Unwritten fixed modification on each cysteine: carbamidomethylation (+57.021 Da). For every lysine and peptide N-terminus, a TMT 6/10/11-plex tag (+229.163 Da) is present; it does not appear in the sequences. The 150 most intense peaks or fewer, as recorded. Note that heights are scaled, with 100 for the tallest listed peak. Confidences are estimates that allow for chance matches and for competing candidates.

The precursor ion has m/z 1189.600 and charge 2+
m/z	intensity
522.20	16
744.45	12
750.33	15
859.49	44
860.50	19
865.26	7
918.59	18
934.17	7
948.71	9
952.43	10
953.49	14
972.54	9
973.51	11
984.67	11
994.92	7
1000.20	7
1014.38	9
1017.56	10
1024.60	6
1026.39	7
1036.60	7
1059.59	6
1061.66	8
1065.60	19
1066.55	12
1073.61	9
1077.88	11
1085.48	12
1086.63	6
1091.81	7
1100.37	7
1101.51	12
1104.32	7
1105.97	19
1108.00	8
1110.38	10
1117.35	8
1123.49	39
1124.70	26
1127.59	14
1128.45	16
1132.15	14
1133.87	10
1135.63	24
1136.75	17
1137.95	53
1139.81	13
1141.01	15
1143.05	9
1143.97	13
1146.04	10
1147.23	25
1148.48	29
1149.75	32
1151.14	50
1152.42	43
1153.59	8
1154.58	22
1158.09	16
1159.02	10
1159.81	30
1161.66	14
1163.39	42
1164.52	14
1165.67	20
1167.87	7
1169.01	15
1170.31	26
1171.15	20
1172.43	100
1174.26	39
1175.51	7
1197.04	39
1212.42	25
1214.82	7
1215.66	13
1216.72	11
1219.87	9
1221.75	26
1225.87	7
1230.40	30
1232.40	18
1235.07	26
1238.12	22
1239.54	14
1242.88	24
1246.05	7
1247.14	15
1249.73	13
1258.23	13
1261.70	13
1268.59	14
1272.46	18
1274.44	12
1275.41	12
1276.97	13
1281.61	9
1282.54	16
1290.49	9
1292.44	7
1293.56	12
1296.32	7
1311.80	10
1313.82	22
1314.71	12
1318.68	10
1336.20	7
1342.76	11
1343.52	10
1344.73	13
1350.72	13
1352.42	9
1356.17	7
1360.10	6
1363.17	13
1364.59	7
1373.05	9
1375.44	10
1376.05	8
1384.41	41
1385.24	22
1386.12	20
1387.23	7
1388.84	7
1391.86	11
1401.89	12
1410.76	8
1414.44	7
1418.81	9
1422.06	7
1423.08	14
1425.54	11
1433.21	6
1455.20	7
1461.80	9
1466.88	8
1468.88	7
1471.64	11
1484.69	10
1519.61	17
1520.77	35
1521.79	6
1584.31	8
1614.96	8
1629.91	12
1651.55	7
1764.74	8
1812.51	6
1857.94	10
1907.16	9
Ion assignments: y4 at 522.20; y6 at 750.33; y7 at 865.26; y8 at 952.43; y9 at 1065.60; y11 at 1293.56; y13 at 1519.61; b5 at 744.45; b6 at 859.49; b7 at 972.54; b8 at 1085.48; b9 at 1214.82; b10 at 1313.82; y12-H2O at 1388.84; b6+i at 860.50; y9+i at 1066.55; b8+i at 1086.63; b10+i at 1314.71
Best match: GQTVEDLLEVLSDIDEMSR [0.90]
PTMs: only the fixed ones
Molecular formula: C97[13C]4H169N24[15N]O38S
Calculated mass: 2377.1886 Da
Share of listed intensity explained: 11%
Bond coverage: 10 of 18
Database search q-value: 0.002
Taxon: Homo sapiens
Residues the ladder does not order: G1-E5, I14-D15, E16-R19

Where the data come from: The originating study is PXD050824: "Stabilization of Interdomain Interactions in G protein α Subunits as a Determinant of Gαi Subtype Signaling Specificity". The specimen is from Homo sapiens. enzyme=trypsin. The spectra come from Orbitrap Fusion, and fragmentation was by CID. Expect fragment mass errors of up to 0.5 m/z.